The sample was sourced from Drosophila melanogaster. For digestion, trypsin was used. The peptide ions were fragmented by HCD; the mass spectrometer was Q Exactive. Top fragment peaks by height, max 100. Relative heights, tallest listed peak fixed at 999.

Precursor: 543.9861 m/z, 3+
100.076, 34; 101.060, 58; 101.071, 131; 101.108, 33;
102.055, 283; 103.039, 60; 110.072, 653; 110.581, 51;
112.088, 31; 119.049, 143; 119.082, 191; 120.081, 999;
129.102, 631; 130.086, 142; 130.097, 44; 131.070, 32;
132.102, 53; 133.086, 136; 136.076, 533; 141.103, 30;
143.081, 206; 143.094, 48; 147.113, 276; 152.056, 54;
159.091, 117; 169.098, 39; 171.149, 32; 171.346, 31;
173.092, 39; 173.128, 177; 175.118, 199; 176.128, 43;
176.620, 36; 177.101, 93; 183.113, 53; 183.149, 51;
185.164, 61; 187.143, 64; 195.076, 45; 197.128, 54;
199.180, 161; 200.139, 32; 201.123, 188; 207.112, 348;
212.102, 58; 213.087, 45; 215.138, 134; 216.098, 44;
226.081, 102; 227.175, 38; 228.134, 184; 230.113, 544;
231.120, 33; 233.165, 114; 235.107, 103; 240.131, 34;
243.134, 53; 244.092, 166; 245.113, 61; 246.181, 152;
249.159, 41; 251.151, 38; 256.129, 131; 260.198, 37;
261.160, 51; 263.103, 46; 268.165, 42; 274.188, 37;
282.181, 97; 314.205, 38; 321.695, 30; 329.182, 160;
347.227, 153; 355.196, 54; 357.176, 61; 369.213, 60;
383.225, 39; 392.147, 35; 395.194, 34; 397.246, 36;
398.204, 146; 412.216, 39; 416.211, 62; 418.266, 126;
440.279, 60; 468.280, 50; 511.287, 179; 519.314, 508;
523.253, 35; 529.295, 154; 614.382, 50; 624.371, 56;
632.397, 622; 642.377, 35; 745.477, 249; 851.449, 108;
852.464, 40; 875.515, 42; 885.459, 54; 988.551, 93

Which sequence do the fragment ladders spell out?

Converting the precursor at m/z 543.9861 (3+) to neutral mass gives 1628.936 Da.

y fragments, read from the C-terminus, starting with one water and one proton (19.018):
y1 147.113: +128.095 = K
y2 246.181: +99.068 = V
y3 347.227: +101.046 = T
y4 418.266: +71.039 = A
y5 519.314: +101.048 = T
y6 632.397: +113.083 = L/I
y7 745.477: +113.080 = L/I
y9 988.551: +243.074 = a gap (could be D + Q, or E + N, in either order)
Last y ion to MH+: 641.39 = unidentified residues

b series, reading in from the N-terminus, initial value a proton (1.007):
b2 230.113: +229.106 = a gap (could be Q + T, in either order)
b3 329.182: +99.069 = V
b4 416.211: +87.029 = S
b5 529.295: +113.084 = L/I
b6 642.377: +113.082 = L/I
b8 885.459: +243.082 = a gap (could be D + Q, or E + N, or G + W, in either order)

These singly charged ions give only part of the sequence: <229.106>VSLL<243.082>LLTATVK. L is written for L/I.

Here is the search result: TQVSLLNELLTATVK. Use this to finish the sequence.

229.106 Da is TQ, whose residues add up to 229.106.
243.082 Da is NE, whose residues add up to 243.086.
Peptide mass: 1628.935 Da (calculated).

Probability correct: 0.99
Annotation:
mz,ion
147.113,y1
246.181,y2
347.227,y3
418.266,y4
519.314,y5
632.397,y6
745.477,y7
988.551,y9
230.113,b2
329.182,b3
416.211,b4
529.295,b5
642.377,b6
885.459,b8
129.102,y1-H2O
130.086,y1-NH3
201.123,y4-NH3 2+
251.151,y5-H2O 2+
614.382,y6-H2O
212.102,b2-H2O
213.087,b2-NH3
398.204,b4-H2O
511.287,b5-H2O
624.371,b6-H2O
314.205,int SLL
357.176,int LNE
101.071,imm(Q)
101.108,imm(K)
102.055,imm(E)